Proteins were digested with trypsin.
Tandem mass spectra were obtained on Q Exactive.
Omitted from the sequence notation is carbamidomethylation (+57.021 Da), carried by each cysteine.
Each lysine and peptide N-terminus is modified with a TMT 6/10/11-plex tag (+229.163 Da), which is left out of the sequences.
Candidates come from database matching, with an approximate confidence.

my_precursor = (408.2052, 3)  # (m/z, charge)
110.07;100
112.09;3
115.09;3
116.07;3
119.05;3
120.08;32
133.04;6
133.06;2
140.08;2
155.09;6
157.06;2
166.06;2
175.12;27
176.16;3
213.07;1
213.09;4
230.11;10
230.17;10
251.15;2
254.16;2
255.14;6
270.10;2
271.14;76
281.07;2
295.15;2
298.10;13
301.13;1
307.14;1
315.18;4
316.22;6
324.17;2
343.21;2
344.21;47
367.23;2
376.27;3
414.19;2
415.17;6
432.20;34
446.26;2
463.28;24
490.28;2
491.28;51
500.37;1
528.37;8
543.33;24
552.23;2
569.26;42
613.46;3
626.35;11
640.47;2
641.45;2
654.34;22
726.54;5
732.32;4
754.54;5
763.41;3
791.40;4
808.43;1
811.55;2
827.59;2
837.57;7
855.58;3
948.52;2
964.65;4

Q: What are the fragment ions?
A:
mz,ion
110.07,Imm-H
112.09,Imm-R-17
120.08,Imm-F
133.04,Imm-C(cam)
175.12,y1
230.17,intact tag
254.16,y2-18
255.14,y2-17
270.10,int(HC-28)
298.10,int(HC)
301.13,int(YH)
316.22,a1
344.21,b1
414.19,y3-18
415.17,y3-17
432.20,y3
463.28,a2
491.28,b2
552.23,y4-17
569.26,y4
626.35,a3
654.34,b3
732.32,y5
763.41,a4
791.40,b4

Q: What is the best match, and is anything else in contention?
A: NFYHCPR [firm]